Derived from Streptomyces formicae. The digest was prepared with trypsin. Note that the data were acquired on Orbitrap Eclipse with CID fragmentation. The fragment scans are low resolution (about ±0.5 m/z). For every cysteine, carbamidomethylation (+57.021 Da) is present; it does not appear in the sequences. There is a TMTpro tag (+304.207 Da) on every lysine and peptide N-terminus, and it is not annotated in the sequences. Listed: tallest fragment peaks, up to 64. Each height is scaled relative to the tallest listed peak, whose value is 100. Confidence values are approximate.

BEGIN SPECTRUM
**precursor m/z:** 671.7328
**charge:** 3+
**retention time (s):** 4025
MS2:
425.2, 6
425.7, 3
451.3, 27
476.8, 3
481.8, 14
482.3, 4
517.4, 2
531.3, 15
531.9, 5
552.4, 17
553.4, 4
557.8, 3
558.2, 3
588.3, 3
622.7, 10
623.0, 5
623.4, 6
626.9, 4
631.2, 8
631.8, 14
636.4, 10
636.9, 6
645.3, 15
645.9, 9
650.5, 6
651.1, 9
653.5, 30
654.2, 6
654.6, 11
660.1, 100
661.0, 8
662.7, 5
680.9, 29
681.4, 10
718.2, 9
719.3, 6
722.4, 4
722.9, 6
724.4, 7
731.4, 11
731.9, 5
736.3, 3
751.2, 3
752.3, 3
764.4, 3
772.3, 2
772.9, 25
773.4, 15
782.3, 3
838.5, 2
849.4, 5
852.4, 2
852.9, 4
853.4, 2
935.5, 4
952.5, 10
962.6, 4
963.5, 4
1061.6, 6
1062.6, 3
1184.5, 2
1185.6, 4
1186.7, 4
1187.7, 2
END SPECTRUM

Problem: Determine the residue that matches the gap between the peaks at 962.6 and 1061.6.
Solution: Measured gap 99.0 versus residue mass 99.1: a match to valine (V).

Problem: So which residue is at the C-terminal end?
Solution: Lysine, i.e. K.

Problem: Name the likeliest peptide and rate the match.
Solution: ATSTALLVNNATTK 99%

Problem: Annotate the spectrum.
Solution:
451.3 → y1
476.8 → y6^2
481.8 → b7^2
531.3 → b8^2
552.4 → y2
553.4 → y2 M+1
636.4 → y3-NH3 or b10-H2O^2
645.3 → b10^2
653.5 → y3
680.9 → b11^2
724.4 → y4
731.4 → b12^2
772.9 → b13-H2O^2
838.5 → y5
849.4 → b6
935.5 → y6-NH3
952.5 → y6
962.6 → b7
1061.6 → b8
1062.6 → b8 M+1